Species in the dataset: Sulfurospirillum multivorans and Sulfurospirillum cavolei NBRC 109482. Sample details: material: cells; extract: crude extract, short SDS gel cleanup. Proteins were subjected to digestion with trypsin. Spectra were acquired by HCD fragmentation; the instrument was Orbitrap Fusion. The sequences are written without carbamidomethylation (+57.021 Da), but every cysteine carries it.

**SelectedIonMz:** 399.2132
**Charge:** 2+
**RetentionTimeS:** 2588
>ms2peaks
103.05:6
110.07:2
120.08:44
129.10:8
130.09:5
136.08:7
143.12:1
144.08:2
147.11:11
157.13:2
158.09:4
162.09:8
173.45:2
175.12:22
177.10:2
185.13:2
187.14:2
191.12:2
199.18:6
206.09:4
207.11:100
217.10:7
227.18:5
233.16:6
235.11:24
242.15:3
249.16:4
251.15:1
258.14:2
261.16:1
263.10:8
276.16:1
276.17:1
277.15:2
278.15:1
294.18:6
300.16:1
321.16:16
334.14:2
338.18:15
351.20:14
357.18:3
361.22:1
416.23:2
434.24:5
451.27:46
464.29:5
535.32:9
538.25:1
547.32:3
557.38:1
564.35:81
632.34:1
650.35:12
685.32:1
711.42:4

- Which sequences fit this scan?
  FDAIGFK, 0.99

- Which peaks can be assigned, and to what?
  120.08 immonium F
129.10 y1-H2O
130.09 y1-NH3
147.11 y1
235.11 a2
242.15 internal AIG
263.10 b2
276.17 y2-H2O
277.15 y2-NH3
294.18 y2
300.16 internal DAI
334.14 b3
351.20 y3
357.18 internal DAIG
464.29 y4
535.32 y5
632.34 y6-H2O
650.35 y6